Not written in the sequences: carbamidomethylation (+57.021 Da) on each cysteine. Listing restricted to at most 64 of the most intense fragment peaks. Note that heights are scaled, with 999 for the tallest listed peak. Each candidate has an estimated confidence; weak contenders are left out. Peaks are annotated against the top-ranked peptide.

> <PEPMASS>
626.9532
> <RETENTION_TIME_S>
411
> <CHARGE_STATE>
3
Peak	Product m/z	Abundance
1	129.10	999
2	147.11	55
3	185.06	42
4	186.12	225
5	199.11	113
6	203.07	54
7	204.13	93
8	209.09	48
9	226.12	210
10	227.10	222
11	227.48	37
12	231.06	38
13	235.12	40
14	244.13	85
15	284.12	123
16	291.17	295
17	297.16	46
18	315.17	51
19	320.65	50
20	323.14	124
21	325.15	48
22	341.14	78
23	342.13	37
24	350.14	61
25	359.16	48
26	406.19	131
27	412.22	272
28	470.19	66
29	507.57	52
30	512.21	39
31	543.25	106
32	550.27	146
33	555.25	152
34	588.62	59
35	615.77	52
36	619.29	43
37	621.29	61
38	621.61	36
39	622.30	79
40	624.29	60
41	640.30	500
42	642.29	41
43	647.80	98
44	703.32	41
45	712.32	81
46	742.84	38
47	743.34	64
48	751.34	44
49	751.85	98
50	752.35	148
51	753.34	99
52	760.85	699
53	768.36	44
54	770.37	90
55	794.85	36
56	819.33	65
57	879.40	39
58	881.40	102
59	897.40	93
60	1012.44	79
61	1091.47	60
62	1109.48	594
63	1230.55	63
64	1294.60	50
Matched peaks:
147.11  y1 +K
204.13  y2 +G
291.17  y3 +S
406.19  y4 +D
543.25  y5 +H
640.30  y6 +P
320.65  y6(2+)
768.36  y7 +Q
897.40  y8 +E
1012.44  y9 +D
1109.48  y10 +P
555.25  y10(2+)
619.29  y11(2+) +K
1294.60  y12 +G
647.80  y12(2+)
712.32  y13(2+) +E
760.85  y14(2+) +P
507.57  y14(3+)
550.27  y15(3+) +K
231.06  b2 +DD
359.16  b3 +K
770.37  b7
794.85  b14(2+)
129.10  y1-18
186.12  y2-18
622.30  y6-18
751.34  y7-17
879.40  y8-18
1091.47  y10-18
703.32  y13-18(2+)
751.85  y14-18(2+)
341.14  b3-18
342.13  b3-17
284.12  b5-18(2+)
752.35  b7-18
753.34  b7-17
203.07  a2
621.29  prec-17(3+)
199.11  internal PE-28
226.12  internal QP
227.10  internal PE
235.12  internal PH
244.13  internal DK
297.16  internal EGK-18
315.17  internal EGK
350.14  internal PHD
412.22  internal KPEG
624.29  internal PEGKPD
Interpretation: DDKPEGKPDEQPHDSGK, 99%
Formula: C77H119N23O32
Calculated monoisotopic mass: 1877.8391 Da
Precursor mass error: -0.7 ppm
Matched intensity: 88%
Bonds covered: 15 of 16
Termini: one end was not made by the enzyme
Stretches of unproven order: none

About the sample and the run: The sample comes from Bos taurus. Protease: trypsin. The fragmentation method was HCD, and the measurements were made on Q Exactive HF.